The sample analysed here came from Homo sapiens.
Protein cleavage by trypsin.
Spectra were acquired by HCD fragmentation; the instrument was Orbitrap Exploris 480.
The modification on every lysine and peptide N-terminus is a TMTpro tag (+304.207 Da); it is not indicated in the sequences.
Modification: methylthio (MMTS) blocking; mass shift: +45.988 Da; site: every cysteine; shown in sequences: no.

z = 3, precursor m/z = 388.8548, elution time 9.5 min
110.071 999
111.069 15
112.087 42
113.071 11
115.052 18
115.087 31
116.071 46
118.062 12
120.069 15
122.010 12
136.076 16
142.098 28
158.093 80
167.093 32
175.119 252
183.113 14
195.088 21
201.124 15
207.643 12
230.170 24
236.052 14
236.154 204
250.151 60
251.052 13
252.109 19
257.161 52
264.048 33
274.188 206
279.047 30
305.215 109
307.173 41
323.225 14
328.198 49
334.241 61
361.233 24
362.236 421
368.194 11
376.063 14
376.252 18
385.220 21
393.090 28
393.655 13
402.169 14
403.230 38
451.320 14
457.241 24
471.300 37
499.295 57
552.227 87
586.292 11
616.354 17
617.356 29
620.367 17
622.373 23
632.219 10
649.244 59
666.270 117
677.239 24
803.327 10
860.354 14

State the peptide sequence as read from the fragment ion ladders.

Converting the precursor at m/z 388.8548 (3+) to neutral mass gives 1163.543 Da.

Beginning at water plus a proton (19.018), read the y ions from the C-terminus:
y1 175.119: +156.101 = R
y2 274.188: +99.069 = V
y3 403.230: +129.042 = E
y4 552.227: +148.997 = C(+45.99)
y5 666.270: +114.043 = N
y6 803.327: +137.057 = H
From the final y ion to the whole peptide (MH+): 361.22 = G with the terminal +304.21

b ions read from the N-terminal end; the starting point is a proton (1.007):
b1 362.236: +361.229 = G with the terminal +304.21
b2 499.295: +137.059 = H

matched_peptide = GHNCEVR; calculated_mass = 1163.550 Da.

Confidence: high
Ion assignments:
110.071,H immonium
112.087,R-NH3 immonium
158.093,y1-NH3
175.119,y1
236.052,internal NC-CO
250.151,b2++
251.052,internal CE-CO
252.109,internal HN
257.161,y2-NH3
264.048,internal NC
274.188,y2
279.047,internal CE
305.215,intact tag
307.173,b3++
334.241,a1
362.236,b1
385.220,y3-H2O
393.090,internal NCE
393.655,y6-NH3++
402.169,y6++
403.230,y3
471.300,a2
499.295,b2
552.227,y4
649.244,y5-NH3
666.270,y5
803.327,y6